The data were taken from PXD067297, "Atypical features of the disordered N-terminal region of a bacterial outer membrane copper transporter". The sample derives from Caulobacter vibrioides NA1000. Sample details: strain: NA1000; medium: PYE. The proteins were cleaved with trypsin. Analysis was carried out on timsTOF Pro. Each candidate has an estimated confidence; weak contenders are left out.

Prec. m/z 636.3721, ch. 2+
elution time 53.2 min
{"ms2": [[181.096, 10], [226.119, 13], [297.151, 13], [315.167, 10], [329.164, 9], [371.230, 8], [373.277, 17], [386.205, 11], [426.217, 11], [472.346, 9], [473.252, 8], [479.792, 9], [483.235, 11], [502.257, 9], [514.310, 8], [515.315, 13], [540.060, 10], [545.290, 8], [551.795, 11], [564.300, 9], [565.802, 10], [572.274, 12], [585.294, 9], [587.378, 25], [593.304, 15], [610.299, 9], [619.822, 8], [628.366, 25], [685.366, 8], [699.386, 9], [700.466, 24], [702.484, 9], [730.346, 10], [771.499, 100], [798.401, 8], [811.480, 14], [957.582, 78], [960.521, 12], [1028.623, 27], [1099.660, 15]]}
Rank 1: ATAAWALDVILK (prob. 99%)
Mods: none | Formula: C60H98N14O16 | Monoisotopic mass: 1270.7285 Da | Share of listed intensity explained: 58% | Protein match: Valine--tRNA ligase (valS, Q9A8N3) | Measured neutral mass: 1270.730 Da
Annotation: 373.277 = y3, 472.346 = y4, 587.378 = y5, 700.466 = y6, 771.499 = y7, 957.582 = y8, 1028.623 = y9, 1099.660 = y10, 315.167 = b4, 572.274 = b6, 685.366 = b7, 226.119 = b3-H2O, 297.151 = b4-H2O, 483.235 = b5-H2O, 329.164 = int. AAW